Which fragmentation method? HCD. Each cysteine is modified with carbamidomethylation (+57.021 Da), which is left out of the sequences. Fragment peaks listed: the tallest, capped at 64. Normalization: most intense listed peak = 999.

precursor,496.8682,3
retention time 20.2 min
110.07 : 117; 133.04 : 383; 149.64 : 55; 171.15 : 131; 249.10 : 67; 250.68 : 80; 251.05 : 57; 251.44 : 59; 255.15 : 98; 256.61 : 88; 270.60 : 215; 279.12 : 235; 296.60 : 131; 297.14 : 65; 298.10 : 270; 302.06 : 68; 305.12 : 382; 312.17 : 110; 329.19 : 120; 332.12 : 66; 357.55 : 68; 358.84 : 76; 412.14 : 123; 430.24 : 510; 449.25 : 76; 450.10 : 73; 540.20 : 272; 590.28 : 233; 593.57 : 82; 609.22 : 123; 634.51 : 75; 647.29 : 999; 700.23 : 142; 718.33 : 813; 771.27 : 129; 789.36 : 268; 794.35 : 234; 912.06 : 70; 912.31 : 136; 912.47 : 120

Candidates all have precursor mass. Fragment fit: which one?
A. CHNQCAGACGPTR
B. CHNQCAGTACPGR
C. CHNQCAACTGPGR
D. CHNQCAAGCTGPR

Option D: CHNQCAAGCTGPR.

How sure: confident, 99%
Identified fragments: 329.19: y3, 430.24: y4, 590.28: y5, 647.29: y6, 718.33: y7, 789.36: y8, 298.10: b2, 412.14: b3, 540.20: b4, 270.60: b4^2+, 700.23: b5, 771.27: b6, 609.22: b11^2+, 255.15: y2-17, 312.17: y3-17, 133.04: a1, 110.07: immonium H